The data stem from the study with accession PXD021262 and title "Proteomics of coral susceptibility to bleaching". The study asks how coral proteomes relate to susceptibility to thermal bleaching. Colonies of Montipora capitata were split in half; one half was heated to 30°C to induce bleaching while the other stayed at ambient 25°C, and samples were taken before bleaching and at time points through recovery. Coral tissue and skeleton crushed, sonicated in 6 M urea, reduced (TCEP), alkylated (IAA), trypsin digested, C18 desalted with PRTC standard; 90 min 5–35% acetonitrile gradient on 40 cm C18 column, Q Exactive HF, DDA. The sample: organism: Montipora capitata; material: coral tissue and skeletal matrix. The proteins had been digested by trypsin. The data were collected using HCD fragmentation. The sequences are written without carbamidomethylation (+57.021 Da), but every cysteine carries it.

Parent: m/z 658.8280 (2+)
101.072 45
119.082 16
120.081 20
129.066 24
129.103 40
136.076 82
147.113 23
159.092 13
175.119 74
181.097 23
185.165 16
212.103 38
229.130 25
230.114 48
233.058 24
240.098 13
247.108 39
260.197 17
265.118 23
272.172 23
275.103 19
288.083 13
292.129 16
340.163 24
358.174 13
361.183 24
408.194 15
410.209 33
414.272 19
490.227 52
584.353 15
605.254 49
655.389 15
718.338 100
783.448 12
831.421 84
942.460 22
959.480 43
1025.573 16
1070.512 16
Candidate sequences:
1) GATQQILDEADR [99%]
Modified residues: none; Elemental formula: C53H89N17O22; Mass error: +3.5 ppm; Share of listed intensity explained: 54%; Bonds covered: 9 of 11; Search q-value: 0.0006; Order not shown by the fragments: G1-A2, A10-D11
Annotation:
101.072 45 a2
119.082 16 unknown
120.081 20 unknown
129.066 24 b2
129.103 40 unknown
136.076 82 unknown
147.113 23 unknown
159.092 13 unknown
175.119 74 y1
181.097 23 unknown
185.165 16 unknown
212.103 38 b3-H2O
229.130 25 unknown
230.114 48 b3
233.058 24 unknown
240.098 13 unknown
247.108 39 unknown
260.197 17 unknown
265.118 23 unknown
272.172 23 unknown
275.103 19 unknown
288.083 13 unknown
292.129 16 unknown
340.163 24 b4-H2O
358.174 13 b4
361.183 24 y3
408.194 15 unknown
410.209 33 unknown
414.272 19 unknown
490.227 52 y4
584.353 15 unknown
605.254 49 y5
655.389 15 unknown
718.338 100 y6
783.448 12 unknown
831.421 84 y7
942.460 22 y8-NH3
959.480 43 y8
1025.573 16 unknown
1070.512 16 y9-NH3